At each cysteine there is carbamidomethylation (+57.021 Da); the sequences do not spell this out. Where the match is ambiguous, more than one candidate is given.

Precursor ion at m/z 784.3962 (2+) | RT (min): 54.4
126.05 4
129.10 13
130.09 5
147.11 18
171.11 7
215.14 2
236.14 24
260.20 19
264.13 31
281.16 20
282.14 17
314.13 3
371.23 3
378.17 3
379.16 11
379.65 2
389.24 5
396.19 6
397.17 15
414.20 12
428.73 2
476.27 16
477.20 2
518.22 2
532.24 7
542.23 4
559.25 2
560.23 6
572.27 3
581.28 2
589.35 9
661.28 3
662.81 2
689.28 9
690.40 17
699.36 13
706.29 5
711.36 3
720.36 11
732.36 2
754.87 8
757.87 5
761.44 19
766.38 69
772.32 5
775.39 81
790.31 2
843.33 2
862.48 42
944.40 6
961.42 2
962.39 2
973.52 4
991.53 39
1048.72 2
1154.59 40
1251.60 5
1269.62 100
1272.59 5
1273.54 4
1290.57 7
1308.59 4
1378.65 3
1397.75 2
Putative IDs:
- [+42.0106]-QKDYETATLSEIK [likely]
- QK[+42.0106]DYETATLSEIK [long shot]
Same sequence; the site is what is uncertain.
From protein: Alpha-actinin-1 (ACTN1, P12814); Protein positions: 419-431; Precursor neutral mass: 1566.778 Da
Labelled peaks, taking the likeliest candidate:
y1-H2O+ 129.10
y1-NH3+ 130.09
y1+ 147.11
internal TL 215.14
y2+ 260.20
b2-H2O+ 281.16
b2-NH3+ 282.14
y3-H2O+ 371.23
y3+ 389.24
b3-H2O+ 396.19
b3-NH3+ 397.17
b3+ 414.20
y4+ 476.27
b4-H2O+ 559.25
b4-NH3+ 560.23
b10-H2O++ 581.28
y5+ 589.35
b5-NH3+ 689.28
y6+ 690.40
y12++ 699.36
y7+ 761.44
p-H2O++ 775.39
y8+ 862.48
b8-H2O+ 961.42
y9-H2O+ 973.52
y9+ 991.53
y10+ 1154.59
y11-H2O+ 1251.60
y11+ 1269.62
b11-H2O+ 1290.57
b11+ 1308.59

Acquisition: Biological source: Homo sapiens. The digestion used trypsin. Spectra were acquired by HCD fragmentation.